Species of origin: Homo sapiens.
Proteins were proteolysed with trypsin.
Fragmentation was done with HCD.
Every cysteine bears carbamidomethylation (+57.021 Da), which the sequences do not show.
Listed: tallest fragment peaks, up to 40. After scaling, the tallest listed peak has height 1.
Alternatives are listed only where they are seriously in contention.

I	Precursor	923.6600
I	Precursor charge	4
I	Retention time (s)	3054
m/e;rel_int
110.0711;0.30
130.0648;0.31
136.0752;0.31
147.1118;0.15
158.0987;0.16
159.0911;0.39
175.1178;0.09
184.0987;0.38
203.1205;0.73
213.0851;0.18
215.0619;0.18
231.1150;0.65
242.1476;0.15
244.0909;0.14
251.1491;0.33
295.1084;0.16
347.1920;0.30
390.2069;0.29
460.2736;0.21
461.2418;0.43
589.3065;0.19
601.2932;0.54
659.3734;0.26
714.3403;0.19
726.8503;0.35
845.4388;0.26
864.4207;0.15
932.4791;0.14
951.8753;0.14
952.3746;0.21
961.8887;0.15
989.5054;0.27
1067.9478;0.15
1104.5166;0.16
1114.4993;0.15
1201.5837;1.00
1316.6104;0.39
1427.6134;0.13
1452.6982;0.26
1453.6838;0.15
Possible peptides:
  MVVGGAQ(deam)AGDAGTYHCTAAEWIQDPDGSWAQIAEK (fair)
  MVVGGAQAGDAGTYHCTAAEWIQDPDGSWAQIAEK picked at isotope +1 (speculative)
  MVVGGAQAGDAGTYHCTAAEWIQ(deam)DPDGSWAQIAEK (speculative)
From protein: Immunoglobulin superfamily member 8 (IGSF8, Q969P0)
Neutral mass: 3690.611 Da
Fragment matches under the best match:
147.1118  y1
347.1920  y3
460.2736  y4
659.3734  y6
845.4388  y7
932.4791  y8
989.5054  y9
1104.5166  y10
1201.5837  y11
601.2932  y11++
1316.6104  y12
231.1150  b2
1067.9478  b21++
203.1205  a2
213.0851  int(DP)
242.1476  int(IQ)
244.0909  int(QD)
110.0711  imm(H)
136.0752  imm(Y)
159.0911  imm(W)